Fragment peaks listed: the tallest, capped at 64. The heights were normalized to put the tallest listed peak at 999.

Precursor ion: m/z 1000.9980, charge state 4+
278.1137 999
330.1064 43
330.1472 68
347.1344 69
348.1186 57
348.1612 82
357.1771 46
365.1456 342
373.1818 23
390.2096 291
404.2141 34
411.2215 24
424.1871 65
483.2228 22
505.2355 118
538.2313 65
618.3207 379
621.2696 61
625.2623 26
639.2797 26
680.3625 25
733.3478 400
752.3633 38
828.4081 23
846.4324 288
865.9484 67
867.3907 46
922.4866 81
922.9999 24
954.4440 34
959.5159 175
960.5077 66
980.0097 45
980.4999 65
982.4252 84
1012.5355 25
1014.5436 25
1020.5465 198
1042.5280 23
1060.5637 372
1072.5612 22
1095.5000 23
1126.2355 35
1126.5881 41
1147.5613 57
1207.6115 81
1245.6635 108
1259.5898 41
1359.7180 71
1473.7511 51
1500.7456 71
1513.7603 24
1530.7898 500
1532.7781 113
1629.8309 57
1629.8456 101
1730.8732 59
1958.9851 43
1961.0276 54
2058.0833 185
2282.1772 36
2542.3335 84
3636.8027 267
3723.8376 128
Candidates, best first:
#1 NYSPYYNTIDDLKDQIVDLTVGNNK[+57.0215]TLLDIDNTR | 90%
Mods: carbamidomethylation on K25 | Molecular formula: C174H274N46O62 | Calculated mass: 3999.9702 Da | Intensity explained: 83% | Protein: Keratin, type I cytoskeletal 9 (KRT9, P35527) | Protein positions: 200-233 | Taxon: Homo sapiens | Measured neutral mass: 3999.963 Da | Order taken from the database: N1-Y2, P4-Y5, Y6-L12, D14-I16, N32-R34
Ions assigned:
- 390.2096: y3
- 505.2355: y4
- 618.3207: y5
- 733.3478: y6
- 846.4324: y7
- 959.5159: y8
- 1060.5637: y9
- 1245.6635: y10
- 1359.7180: y11
- 680.3625: y11^2+
- 1473.7511: y12
- 1530.7898: y13
- 1629.8456: y14
- 1730.8732: y15
- 865.9484: y15^2+
- 922.4866: y16^2+
- 1958.9851: y17
- 980.0097: y17^2+
- 2058.0833: y18
- 1207.6115: y21^2+
- 2542.3335: y22
- 1126.2355: y29^3+
- 3636.8027: y31
- 3723.8376: y32
- 278.1137: b2
- 365.1456: b3
- 625.2623: b5
- 373.1818: y3-17
- 828.4081: y7-18
- 1513.7603: y13-17
- 1020.5465: y18-18^2+
- 2282.1772: y20-17
- 347.1344: b3-18
- 348.1186: b3-17
- 357.1771: int DQI
- 424.1871: int PYY
- 538.2313: int PYYN
- 639.2797: int PYYNT
- 752.3633: int PYYNTI

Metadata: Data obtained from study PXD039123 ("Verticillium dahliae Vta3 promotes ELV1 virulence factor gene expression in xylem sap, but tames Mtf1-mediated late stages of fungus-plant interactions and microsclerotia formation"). Organism of origin: Verticillium dahliae JR2. Protease used: trypsin. Source instrument: Q Exactive HF. Fragment peaks have been charge-reduced to 1+ wherever their charge could be determined.